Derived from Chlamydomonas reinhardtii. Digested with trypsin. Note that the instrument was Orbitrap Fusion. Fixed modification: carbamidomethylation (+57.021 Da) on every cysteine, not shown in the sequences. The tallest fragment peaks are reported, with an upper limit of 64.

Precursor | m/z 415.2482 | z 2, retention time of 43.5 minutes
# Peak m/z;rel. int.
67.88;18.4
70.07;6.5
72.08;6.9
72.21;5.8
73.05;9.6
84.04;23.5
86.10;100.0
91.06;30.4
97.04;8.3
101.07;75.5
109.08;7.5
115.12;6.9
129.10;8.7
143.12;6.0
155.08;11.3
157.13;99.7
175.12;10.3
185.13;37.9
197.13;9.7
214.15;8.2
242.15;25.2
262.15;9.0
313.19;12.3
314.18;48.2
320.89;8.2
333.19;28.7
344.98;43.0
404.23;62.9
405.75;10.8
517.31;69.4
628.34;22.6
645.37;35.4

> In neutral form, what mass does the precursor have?
828.482 Da, obtained as 2 × (m/z − 1.00728).

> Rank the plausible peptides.
1. ALQLAASR (firm)

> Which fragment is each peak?
Q-NH3 immonium = 84.04; L/I immonium = 86.10; Q immonium = 101.07; a2 = 157.13; y1 = 175.12; b2 = 185.13; int LQ-CO = 214.15; int LQ = 242.15; y2 = 262.15; b3 = 313.19; y6-H2O++ = 314.18; y3 = 333.19; y4 = 404.23; y5 = 517.31; y6-NH3 = 628.34; y6 = 645.37

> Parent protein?
Uncharacterized protein (CHLRE_17g700250v5, A0A2K3CNV8), residues 808 to 815.

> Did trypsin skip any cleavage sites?
None were missed.

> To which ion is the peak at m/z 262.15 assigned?
m/z 262.15 is due to y2, that is, the last 2 residues (SR), charge 1+.